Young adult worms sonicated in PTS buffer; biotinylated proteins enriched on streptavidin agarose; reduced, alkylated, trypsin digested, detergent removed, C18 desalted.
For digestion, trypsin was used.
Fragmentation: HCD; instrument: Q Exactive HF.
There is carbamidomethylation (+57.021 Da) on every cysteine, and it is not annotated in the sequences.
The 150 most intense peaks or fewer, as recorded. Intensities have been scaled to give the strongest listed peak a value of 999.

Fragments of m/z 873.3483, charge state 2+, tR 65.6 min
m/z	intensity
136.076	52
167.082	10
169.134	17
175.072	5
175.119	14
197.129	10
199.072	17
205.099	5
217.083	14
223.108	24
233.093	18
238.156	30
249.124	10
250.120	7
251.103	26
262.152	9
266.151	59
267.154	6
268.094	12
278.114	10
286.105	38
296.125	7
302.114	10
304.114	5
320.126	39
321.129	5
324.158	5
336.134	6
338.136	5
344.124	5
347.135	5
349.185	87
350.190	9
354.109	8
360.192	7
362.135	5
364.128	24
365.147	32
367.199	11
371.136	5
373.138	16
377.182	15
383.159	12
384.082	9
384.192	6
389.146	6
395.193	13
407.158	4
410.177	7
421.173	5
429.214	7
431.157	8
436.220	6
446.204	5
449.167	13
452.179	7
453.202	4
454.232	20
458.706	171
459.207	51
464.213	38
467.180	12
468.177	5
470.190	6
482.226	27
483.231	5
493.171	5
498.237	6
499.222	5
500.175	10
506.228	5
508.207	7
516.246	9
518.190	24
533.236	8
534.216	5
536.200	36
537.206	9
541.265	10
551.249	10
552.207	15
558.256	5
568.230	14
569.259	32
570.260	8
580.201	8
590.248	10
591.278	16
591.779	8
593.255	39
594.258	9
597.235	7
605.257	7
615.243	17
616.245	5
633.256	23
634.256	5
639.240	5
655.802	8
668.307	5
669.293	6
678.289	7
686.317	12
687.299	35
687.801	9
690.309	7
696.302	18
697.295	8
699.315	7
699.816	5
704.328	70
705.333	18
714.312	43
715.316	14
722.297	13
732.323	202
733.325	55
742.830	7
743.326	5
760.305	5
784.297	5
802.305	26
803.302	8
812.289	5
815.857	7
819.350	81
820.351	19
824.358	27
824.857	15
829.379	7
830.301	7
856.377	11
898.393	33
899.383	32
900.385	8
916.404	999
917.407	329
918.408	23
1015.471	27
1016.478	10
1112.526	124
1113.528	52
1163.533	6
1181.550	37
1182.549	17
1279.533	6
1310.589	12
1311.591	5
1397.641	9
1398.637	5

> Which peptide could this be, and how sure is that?
YSSES[+79.9663]PVPPEEDSSR
Probability correct: 99%

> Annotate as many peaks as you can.
y1 = 175.119, y2 = 262.152, y3 = 349.185, y4 = 464.213, y5 = 593.255, y6 = 722.297, y7 = 819.350, y7^2 = 410.177, y8 = 916.404, y8^2 = 458.706, y9 = 1015.471, y10 = 1112.526, y11 = 1279.533, b2 = 251.103, b3 = 338.136, b4 = 467.180, b7 = 830.301, y4-H2O = 446.204, y8-H2O = 898.393, y8-NH3 = 899.383, y11-H3PO4 = 1181.550, y11-H3PO4^2 = 591.278, y12-H3PO4 = 1310.589, y12-H3PO4^2 = 655.802, y13-H3PO4^2 = 699.315, y14-H3PO4^2 = 742.830, b2-H2O = 233.093, b3-H2O = 320.126, b4-H2O = 449.167, b5-H3PO4 = 536.200, b6-H3PO4 = 633.256, b7-H3PO4 = 732.323, b7-H2O = 812.289, b8-H3PO4 = 829.379, a2 = 223.108, a7 = 802.305, precursor-H3PO4^2 = 824.358, int PV-CO = 169.134, int SS = 175.072, int PV = 197.129, int SE-H2O = 199.072, int SE = 217.083, int SSE-H2O = 286.105, int SSE = 304.114, int PPE = 324.158, int S[+79.9663]PV = 364.128, int SES[+79.9663] = 384.082, int PPEE = 453.202, int ES[+79.9663]PV = 493.171, int PPEED = 568.230, imm. Y = 136.076, b3-H2O 13C = 321.129, y3 13C = 350.190, y8^2 13C = 459.207, b5-H3PO4 13C = 537.206, y11-H3PO4^2 13C = 591.779, y5 13C = 594.258, b6-H3PO4 13C = 634.256, y13-H3PO4^2 13C = 699.816, b7-H3PO4 13C = 733.325, y14-H3PO4^2 13C = 743.326, a7 13C = 803.302, y7 13C = 820.351, precursor-H3PO4^2 13C = 824.857, y8-NH3 13C = 900.385, y8 13C = 917.407, y8 13C2 = 918.408, y9 13C = 1016.478, y10 13C = 1113.528, y11-H3PO4 13C = 1182.549, y12-H3PO4 13C = 1311.591

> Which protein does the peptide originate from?
AO13 ankyrin (unc-44, Q17343), residues 5766 to 5780.

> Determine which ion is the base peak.
The ion y8 accounts for m/z 916.404: the last 8 residues (PPEEDSSR), charge 1+.

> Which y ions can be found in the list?
y1, y2, y3, y4, y5, y6, y7, y8, y9, y10 and y11.